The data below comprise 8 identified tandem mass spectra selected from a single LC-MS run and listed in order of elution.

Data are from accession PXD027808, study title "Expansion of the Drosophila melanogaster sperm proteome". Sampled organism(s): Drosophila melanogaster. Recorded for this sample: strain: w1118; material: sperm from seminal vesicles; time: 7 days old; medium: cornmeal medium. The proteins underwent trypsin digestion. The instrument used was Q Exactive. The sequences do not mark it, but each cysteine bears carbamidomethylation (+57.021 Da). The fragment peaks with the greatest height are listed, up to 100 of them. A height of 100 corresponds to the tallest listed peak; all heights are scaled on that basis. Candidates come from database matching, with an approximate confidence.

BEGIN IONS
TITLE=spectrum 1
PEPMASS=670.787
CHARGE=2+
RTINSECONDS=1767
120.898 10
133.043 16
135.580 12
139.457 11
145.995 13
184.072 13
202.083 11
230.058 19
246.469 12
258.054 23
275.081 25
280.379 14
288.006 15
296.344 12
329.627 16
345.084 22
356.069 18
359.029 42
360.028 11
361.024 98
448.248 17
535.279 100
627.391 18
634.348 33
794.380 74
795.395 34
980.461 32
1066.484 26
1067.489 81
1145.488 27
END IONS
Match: CNSGQCVSSSVR
Estimated confidence: highly likely, 90%
Fragment matches: 133.04 a1+ | 258.05 b2-NH3+ | 275.08 b2+ | 345.08 b3-NH3+ | 448.25 y4+ | 535.28 y5+ | 634.35 y6+ | 794.38 y7+ | 1066.48 y10+

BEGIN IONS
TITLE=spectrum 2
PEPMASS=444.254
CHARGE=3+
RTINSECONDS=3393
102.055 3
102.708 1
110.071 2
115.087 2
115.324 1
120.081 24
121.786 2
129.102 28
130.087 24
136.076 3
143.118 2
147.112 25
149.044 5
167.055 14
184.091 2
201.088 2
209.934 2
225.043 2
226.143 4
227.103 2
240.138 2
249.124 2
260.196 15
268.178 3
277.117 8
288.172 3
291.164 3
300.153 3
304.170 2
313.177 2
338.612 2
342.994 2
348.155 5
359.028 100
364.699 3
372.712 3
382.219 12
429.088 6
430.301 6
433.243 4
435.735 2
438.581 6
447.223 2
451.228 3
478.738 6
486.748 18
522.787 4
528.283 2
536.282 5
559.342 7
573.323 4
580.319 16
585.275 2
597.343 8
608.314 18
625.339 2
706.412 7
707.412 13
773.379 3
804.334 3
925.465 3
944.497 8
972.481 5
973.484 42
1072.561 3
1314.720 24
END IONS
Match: KRNPEFEAVIK
Estimated confidence: almost certain, 99%
Fragment matches: 102.06 imm(E) | 120.08 imm(F) | 129.10 y1-H2O+ | 130.09 y1-NH3+ | 147.11 y1+ | 240.14 b4-NH3++ | 260.20 y2+ | 268.18 b2-NH3+ | 300.15 int(EAV) | 304.17 b5-H2O++ | 313.18 b5++ | 348.16 int(FEA) | 382.22 b3-NH3+ | 430.30 y4+ | 438.58 precursor-NH3+++ | 447.22 int(FEAV) | 451.23 b7++ | 486.75 b8++ | 536.28 b9++ | 559.34 y5+ | 597.34 a5+ | 608.31 b5-NH3+ | 625.34 b5+ | 706.41 y6+ | 944.50 a8+ | 972.48 b8+

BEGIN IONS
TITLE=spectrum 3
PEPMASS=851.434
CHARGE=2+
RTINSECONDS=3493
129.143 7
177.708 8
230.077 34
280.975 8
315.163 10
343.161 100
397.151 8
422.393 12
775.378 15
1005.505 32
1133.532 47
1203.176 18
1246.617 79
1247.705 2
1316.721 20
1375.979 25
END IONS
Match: NDLILETQNESGLQK
Estimated confidence: highly likely, 90%
Fragment matches: 230.08 b2+ | 315.16 a3+ | 343.16 b3+ | 1133.53 y10+ | 1246.62 y11+

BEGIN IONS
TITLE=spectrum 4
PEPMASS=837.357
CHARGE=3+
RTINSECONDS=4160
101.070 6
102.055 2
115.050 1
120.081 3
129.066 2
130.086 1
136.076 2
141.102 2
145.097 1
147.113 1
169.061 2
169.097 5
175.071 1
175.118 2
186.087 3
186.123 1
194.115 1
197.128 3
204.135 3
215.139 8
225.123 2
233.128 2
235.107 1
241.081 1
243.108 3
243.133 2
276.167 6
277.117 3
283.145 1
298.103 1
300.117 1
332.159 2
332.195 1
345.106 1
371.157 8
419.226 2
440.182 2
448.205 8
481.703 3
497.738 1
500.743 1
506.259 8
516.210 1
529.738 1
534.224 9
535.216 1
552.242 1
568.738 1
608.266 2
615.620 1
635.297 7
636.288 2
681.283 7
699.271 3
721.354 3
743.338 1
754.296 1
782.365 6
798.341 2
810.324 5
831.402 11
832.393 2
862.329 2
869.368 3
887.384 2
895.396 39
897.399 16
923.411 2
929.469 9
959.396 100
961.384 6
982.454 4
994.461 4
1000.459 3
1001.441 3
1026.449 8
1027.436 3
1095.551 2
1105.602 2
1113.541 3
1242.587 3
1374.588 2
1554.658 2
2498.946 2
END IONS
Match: SDPAYFELNDDGQVPYM[+15.9949]M[+15.9949]ETR
Estimated confidence: almost certain, 99%
Fragment matches: 101.07 imm(Q) | 102.06 imm(E) | 120.08 imm(F) | 136.08 imm(Y) | 175.07 a2+ | 175.12 y1+ | 276.17 y2+ | 300.12 b3+ | 332.16 int(PAY) | 345.11 int(NDD) | 371.16 b4+ | 440.18 int(YFE) | 497.74 y8-CH4SO++ | 516.21 b5-H2O+ | 529.74 y8++ | 534.22 b5+ | 535.22 y4-NH3+ | 552.24 y4+ | 608.27 int(PAYFE) | 681.28 b6+ | 699.27 y5+ | 721.35 int(PAYFEL) | 798.34 y6-CH4SO+ | 810.32 b7+ | 862.33 y6+ | 895.40 y7-CH4SO+ | 923.41 b8+ | 959.40 y7+ | 994.46 y8-CH4SO+
Probably co-isolated: EIETYHNLLEGGQEDFESSGAGK/3 at m/z 837.38, with 147.11 y1+ | 204.14 y2+ | 243.13 b2+ | 419.23 y5+ | 506.26 y6+ | 635.30 y7+ | 636.29 b5+ | 782.37 y8+ | 887.38 b7+

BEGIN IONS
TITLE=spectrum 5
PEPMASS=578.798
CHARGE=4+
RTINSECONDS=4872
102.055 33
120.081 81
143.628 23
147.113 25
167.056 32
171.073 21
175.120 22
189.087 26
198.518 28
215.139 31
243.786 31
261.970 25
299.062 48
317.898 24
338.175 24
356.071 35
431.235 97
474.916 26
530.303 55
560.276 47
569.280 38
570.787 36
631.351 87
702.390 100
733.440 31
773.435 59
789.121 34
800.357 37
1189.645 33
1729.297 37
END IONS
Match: TSAADHISAVTTAIAEAATVGQAR
Estimated confidence: highly likely, 90%
Fragment matches: 102.06 imm(E) | 175.12 y1+ | 189.09 b2+ | 431.24 y4+ | 530.30 y5+ | 569.28 b12-H2O++ | 631.35 y6+ | 702.39 y7+ | 773.44 y8+

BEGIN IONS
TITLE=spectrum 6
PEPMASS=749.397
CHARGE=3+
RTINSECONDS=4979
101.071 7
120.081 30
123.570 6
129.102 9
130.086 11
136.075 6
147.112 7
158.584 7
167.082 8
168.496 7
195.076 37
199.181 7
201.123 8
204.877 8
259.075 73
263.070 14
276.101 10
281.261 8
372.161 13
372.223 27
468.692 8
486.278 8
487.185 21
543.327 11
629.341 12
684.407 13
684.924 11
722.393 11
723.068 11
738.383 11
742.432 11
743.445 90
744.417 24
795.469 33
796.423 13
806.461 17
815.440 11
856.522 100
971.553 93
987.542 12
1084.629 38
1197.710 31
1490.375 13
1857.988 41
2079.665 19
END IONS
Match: QM[+15.9949]LDIM[+15.9949]DGLLLDLPLRTEK
Estimated confidence: almost certain, 99%
Fragment matches: 101.07 a1+ | 129.10 y1-H2O+ | 130.09 y1-NH3+ | 147.11 y1+ | 259.08 b2-NH3+ | 263.07 int(M[+15.9949]D) | 276.10 b2+ | 372.16 b3-NH3+ | 372.22 y6++ | 486.28 y8++ | 487.19 b4-NH3+ | 684.41 y12++ | 743.45 y6+ | 815.44 y14++ | 856.52 y7+ | 971.55 y8+ | 1084.63 y9+ | 1197.71 y10+ | 1857.99 y16+

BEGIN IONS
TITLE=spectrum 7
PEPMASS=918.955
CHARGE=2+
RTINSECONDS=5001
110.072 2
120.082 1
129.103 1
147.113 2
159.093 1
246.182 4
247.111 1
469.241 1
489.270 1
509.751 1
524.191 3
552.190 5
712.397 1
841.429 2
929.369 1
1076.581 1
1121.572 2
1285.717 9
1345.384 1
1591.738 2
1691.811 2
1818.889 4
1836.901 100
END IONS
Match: [-17.0265]-QMGDHPITMQLIQDVK
Estimated confidence: highly likely, 90%
Fragment matches: 110.07 imm(H) | 129.10 y1-H2O+ | 147.11 y1+ | 246.18 y2+ | 489.27 y4+ | 524.19 a5+ | 552.19 b5+ | 1285.72 y11+ | 1591.74 b14+ | 1836.90 precursor+

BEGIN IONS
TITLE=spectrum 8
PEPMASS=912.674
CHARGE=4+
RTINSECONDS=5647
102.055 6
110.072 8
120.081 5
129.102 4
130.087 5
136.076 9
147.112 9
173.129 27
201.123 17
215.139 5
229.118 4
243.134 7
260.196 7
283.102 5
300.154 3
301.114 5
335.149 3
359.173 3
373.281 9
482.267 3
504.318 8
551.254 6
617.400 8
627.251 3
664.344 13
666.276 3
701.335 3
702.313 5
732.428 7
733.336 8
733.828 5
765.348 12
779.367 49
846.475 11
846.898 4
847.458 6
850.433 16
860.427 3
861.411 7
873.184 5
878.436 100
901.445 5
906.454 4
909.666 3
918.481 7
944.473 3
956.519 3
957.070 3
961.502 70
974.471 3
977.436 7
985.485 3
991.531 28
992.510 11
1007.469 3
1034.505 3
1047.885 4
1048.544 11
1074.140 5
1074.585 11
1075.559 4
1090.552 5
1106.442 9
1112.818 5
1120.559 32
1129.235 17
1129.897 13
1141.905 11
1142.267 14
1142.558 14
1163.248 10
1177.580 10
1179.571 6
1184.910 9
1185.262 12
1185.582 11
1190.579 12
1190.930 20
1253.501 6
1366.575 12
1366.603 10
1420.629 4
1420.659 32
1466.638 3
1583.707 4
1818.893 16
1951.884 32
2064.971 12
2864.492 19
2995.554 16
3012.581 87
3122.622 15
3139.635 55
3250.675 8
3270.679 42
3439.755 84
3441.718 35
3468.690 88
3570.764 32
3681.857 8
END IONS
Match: SLLDEAQDRYNDYIGAMNLVLFDDAM[+15.9949]SHVCR
Estimated confidence: highly likely, 90%
Fragment matches: 102.06 imm(E) | 110.07 imm(H) | 120.08 imm(F) | 136.08 imm(Y) | 173.13 a2+ | 201.12 b2+ | 335.15 y2+ | 627.25 y10++ | 701.34 y12-CH4SO++ | 702.31 b12-NH3++ | 733.34 y12++ | 846.90 y14++ | 1106.44 y9+ | 1253.50 y10+ | 1366.58 y11+ | 1420.63 b12+ | 1583.71 b13+ | 1951.88 y17+ | 2064.97 y18+